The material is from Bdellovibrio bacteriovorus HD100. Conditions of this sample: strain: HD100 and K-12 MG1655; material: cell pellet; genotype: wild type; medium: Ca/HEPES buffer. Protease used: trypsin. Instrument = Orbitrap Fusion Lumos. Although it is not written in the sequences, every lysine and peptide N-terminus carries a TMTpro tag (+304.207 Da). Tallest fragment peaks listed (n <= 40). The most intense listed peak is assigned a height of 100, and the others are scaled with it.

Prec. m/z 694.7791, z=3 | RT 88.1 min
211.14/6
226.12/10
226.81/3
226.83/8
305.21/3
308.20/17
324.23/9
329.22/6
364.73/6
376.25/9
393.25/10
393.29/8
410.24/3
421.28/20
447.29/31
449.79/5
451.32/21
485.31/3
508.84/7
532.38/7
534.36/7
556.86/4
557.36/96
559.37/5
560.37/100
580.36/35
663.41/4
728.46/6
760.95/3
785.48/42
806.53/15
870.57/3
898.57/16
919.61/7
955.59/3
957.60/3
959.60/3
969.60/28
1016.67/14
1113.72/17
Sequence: AAIPAGLAPPLLIEK
Confidence: 99%
Mods: only the fixed ones; Formula: C86[13C]14H170N18[15N]4O24; Share of listed intensity explained: 89%; Protein match: Putative amino acid ABC transporter (Bd1349, Q6MNB1); Protein positions: 28-42; Organism: Bdellovibrio bacteriovorus
Fragment ions:
b3: 560.37
y7²⁺: 557.36
b6: 785.48
y2: 580.36
b2: 447.29
b8: 969.60
y1: 451.32
PPLL internal: 421.28
PPL internal: 308.20
y7: 1113.72
b7: 898.57
y4: 806.53
y6: 1016.67
PAG internal: 226.12
PLL internal: 324.23
b1: 376.25
PPLLI internal: 534.36
y6²⁺: 508.84
a3: 532.38
y5: 919.61
b5: 728.46
IP internal: 211.14
PPLLIE internal: 663.41
a7: 870.57
intact tag: 305.21
PAGLA internal: 410.24